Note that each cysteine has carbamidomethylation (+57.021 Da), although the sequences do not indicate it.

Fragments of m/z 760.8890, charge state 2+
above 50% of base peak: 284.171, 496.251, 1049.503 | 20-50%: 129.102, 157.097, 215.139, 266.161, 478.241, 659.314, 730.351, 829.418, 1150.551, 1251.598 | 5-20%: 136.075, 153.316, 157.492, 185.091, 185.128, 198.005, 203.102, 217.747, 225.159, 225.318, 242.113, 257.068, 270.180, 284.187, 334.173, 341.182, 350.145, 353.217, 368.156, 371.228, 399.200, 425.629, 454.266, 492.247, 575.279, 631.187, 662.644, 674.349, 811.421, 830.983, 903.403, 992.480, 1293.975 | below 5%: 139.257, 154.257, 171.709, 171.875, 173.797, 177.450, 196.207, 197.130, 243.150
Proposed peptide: GVLTTGYVAYPDHK, probability 99%
Error: -2.4 ppm
Matched intensity: 80%
Cleavages seen: 11 of 13
From protein: RagB/SusD domain protein (Fjoh_4672, A5FAV5)
Location: 42-55
Protein's organism: Flavobacterium johnsoniae
Neutral mass: 1519.763 Da
Identified fragments: 284.171 -> y_2; 399.200 -> y_3; 496.251 -> y_4; 659.314 -> y_5; 730.351 -> y_6; 829.418 -> y_7; 992.480 -> y_8; 1049.503 -> y_9; 1150.551 -> y_10; 1251.598 -> y_11; 157.097 -> b_2; 270.180 -> b_3; 371.228 -> b_4; 266.161 -> y_2-H2O; 478.241 -> y_4-H2O; 353.217 -> b_4-H2O; 454.266 -> b_5-H2O; 674.349 -> b_7-H2O; 129.102 -> a_2; 185.091 -> int(TT-H2O); 197.130 -> int(LT-H2O); 203.102 -> int(TT); 215.139 -> int(LT); 334.173 -> int(YVA); 350.145 -> int(PDH); 136.075 -> imm. Y

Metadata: The sample analysed here came from Flavobacterium johnsoniae UW101. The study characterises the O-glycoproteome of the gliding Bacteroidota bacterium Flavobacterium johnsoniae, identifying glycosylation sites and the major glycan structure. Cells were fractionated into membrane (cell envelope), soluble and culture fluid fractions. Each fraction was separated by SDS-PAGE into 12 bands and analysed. Conditions of this sample: strain: UW101; extract: SDS-PAGE gel bands, trypsin digest. The protease used was trypsin. Acquisition was done on Orbitrap Fusion Lumos.